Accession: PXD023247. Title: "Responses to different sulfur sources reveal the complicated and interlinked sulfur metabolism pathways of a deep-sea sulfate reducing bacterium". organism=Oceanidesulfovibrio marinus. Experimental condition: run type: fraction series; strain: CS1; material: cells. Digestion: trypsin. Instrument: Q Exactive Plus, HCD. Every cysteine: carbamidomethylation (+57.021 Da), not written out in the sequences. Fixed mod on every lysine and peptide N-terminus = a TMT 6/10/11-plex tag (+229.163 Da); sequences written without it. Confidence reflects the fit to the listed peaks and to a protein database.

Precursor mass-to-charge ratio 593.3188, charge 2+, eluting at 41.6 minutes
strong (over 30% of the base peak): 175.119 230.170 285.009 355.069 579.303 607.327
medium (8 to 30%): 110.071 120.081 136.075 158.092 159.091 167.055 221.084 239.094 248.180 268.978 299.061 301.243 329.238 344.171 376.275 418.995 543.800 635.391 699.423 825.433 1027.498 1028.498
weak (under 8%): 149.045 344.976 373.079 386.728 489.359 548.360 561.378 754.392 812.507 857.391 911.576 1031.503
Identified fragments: 230.170 cleaved tag, 175.119 y1, 579.303 y4, 607.327 b3, 159.091 W immonium, 301.243 a1, 825.433 b5, 329.238 b1, 344.171 y2-NH3, 136.075 Y immonium, 158.092 y1-NH3, 120.081 F immonium, 754.392 b4, 857.391 y6
Leading candidate: VYDFAWR
Probability correct: 99%
Modified residues: only the fixed ones | Formula: C55[13C]4H81N12[15N]O13 | Monoisotopic mass: 1184.6181 Da | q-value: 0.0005 | Measured neutral mass: 1184.623 Da